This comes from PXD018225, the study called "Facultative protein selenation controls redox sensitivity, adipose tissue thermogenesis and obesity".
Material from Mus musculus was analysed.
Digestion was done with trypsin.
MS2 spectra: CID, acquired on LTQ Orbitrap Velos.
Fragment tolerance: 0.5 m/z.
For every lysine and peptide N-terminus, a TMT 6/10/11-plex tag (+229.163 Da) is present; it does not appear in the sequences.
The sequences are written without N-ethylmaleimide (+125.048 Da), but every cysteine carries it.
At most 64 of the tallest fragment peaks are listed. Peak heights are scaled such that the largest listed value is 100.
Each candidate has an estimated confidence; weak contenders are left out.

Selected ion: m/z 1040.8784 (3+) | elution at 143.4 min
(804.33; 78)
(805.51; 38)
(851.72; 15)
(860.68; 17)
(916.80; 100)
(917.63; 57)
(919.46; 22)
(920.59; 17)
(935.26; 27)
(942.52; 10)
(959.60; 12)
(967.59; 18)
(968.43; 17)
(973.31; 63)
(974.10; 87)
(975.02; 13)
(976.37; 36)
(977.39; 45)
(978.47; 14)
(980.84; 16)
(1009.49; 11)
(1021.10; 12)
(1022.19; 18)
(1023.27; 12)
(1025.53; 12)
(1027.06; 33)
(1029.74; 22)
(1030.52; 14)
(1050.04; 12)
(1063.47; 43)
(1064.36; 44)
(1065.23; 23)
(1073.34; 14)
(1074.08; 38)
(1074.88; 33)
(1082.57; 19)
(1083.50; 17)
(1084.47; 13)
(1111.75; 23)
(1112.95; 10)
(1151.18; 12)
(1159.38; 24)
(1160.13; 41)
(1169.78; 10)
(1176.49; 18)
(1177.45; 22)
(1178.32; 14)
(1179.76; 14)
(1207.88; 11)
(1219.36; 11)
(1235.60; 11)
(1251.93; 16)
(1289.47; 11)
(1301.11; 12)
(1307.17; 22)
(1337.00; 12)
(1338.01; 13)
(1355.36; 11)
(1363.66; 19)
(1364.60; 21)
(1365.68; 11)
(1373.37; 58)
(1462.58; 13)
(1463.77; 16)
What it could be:
#1 FEINAYDPAIVQQLILSGDPSSGVDSR (confidence 0.90)
PTMs: only the fixed ones; Monoisotopic mass: 3119.5978 Da; Precursor mass error: +5.0 ppm; Cleavages seen: 9 of 26; From protein: Dual E2 ubiquitin-conjugating enzyme/E3 ubiquitin-protein ligase BIRC6 (Birc6, O88738); Protein positions: 427-453; Precursor neutral mass: 3119.613 Da
Fragment matches:
  804.33 y8
  919.46 y9
  976.37 y10
  1063.47 y11
  1176.49 y12
  1082.57 b7
  1363.66 b10
  916.80 b14^2
  973.31 b15^2
  1029.74 b16^2
  1073.34 b17^2
  1207.88 b20^2
  805.51 y8 13C